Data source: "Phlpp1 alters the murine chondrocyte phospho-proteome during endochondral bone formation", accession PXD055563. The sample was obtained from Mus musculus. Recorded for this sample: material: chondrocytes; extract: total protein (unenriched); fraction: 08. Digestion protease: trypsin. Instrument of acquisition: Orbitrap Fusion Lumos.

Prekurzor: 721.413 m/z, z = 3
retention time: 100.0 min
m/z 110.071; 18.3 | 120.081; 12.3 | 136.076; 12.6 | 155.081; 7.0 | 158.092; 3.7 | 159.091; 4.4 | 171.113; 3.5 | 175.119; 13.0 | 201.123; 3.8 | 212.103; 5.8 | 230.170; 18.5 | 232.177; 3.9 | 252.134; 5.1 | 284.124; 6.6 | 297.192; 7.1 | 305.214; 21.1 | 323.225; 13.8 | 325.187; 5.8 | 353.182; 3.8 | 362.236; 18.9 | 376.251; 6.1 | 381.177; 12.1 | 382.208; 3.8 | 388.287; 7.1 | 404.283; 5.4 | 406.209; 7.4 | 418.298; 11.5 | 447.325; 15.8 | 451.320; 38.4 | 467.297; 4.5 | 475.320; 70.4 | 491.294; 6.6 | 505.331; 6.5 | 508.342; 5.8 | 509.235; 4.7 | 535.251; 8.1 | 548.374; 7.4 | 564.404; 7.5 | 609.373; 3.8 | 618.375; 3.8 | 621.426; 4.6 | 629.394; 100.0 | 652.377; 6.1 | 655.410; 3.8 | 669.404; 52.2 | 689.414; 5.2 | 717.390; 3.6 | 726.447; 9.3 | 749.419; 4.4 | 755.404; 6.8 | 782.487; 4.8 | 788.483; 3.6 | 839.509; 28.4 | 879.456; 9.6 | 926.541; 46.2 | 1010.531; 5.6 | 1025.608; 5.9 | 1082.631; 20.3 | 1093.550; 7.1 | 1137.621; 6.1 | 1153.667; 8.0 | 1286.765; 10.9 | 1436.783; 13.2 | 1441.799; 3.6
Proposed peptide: [TMTpro]-GLPGPPGEAGVSGLPGGIGLR
How sure: 0.99
PTMs: a TMTpro tag on the N-terminus | Calculated monoisotopic mass: 2161.2180 Da | Protein match: Collagen, type IX, alpha 3 (Col9a3, A2ACT7) | Protein positions: 114-134 | Organism: Mus musculus | Observed mass: 2161.217 Da | Order taken from the database: P3-G4, P6-E8, P15-L20
Marked peaks:
int PG 155.081
y1-NH3 158.092
int GL 171.113
y1 175.119
int PGG 212.103
int PGP 252.134
int PGE 284.124
whole tag 305.214
int GLPG 325.187
b1 362.236
int PPGE 381.177
int PGGIG 382.208
int PGPPG 406.209
a2 447.325
b2 475.320
int PPGEAG 509.235
int PGPPGE 535.251
b4 629.394
y7-NH3 652.377
y7 669.404
b5 726.447
y8 782.487
y9 839.509
y10 926.541
y11 1025.608
y12 1082.631
b10 1137.621
y13 1153.667
y16 1436.783